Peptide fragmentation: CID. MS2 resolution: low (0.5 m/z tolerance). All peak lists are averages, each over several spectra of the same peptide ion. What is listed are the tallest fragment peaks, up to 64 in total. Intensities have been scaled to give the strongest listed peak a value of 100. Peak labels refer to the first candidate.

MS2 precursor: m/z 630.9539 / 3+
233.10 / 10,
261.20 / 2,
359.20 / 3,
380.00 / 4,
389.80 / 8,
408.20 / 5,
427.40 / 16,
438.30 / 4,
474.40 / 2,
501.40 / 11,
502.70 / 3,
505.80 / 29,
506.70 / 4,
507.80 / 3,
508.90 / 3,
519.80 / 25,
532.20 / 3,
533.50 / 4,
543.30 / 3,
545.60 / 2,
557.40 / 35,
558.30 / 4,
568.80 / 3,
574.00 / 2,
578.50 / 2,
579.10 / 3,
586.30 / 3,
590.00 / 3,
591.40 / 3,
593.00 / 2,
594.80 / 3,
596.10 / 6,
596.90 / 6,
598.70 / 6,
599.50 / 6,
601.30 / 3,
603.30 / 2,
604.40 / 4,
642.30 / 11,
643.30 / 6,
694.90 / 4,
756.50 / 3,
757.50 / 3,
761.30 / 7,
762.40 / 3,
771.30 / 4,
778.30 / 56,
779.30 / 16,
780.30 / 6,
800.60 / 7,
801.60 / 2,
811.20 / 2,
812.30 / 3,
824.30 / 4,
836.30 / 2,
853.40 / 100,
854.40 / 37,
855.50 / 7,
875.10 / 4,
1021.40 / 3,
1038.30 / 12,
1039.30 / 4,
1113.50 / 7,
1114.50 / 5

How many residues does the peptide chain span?
Its length is 16 residues.

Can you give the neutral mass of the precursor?
Result 1889.840 Da; calc: (m/z − 1.00728) × 3.

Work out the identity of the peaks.
359.20 y3+; 427.40 y8++; 508.90 y9++; 519.80 b8++; 532.20 b4+; 557.40 y10++; 642.30 y6+; 643.30 y6+ isotope; 756.50 y7+; 778.30 b6+; 779.30 b6+ isotope; 824.30 y14++; 853.40 y8+; 854.40 y8+ isotope; 1038.30 b8+; 1039.30 b8+ isotope; 1113.50 y10+; 1114.50 y10+ isotope

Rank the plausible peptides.
NEC(+57.02)QVM(+15.99)PYPNPADIAR
Confidence in the match: confident
Not ruled out: n/a

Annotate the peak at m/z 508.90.
That's y9++ at m/z 508.90, in other words the last 9 residues (YPNPADIAR), charge 2+.

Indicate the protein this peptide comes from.
Dipeptide-binding protein (dppA, P23847), residues 260 to 275.